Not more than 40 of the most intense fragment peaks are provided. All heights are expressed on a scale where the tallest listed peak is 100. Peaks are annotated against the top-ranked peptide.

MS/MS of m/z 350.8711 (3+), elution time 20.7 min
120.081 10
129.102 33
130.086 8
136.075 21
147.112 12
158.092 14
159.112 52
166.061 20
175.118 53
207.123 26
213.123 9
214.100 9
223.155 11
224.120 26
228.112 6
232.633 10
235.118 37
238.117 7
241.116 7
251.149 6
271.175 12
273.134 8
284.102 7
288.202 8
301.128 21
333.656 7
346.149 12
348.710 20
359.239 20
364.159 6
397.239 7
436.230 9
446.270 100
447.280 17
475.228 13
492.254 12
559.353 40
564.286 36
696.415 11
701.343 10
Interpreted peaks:
175.118 → y1 +R
288.202 → y2 +L
359.239 → y3 +A
446.270 → y4 +S
559.353 → y5 +I
696.415 → y6 +H
348.710 → y6++
397.239 → y7++ +P
492.254 → b4
158.092 → y1-NH3
271.175 → y2-NH3
241.116 → b2-NH3
475.228 → b4-NH3
238.117 → b4-NH3++
207.123 → int(PH-CO)
223.155 → int(HI-CO)
235.118 → int(PH)
251.149 → int(HI)
346.149 → int(EPH-H2O)
364.159 → int(EPH)
Proposed peptides: {"KEPHISALR": 0.99}
Elemental formula: C46H79N15O13
Theoretical neutral mass: 1049.5982 Da
Precursor error: -6.4 ppm
Explained intensity: 56%
Backbone bonds with an ion: 7 of 8
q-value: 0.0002
From protein: Prolyl 3-hydroxylase OGFOD1 (Ogfod1, Q3U0K8)
Protein positions: 108-116
Species: Mus musculus
Residues the ladder does not order: K1-E2

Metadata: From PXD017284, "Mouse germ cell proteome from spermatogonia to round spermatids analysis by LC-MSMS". The sample comes from Mus musculus. Conditions of this sample: material: male germ cells; fraction: fraction 3. The proteins underwent trypsin digestion. Acquisition: HCD on Q Exactive HF.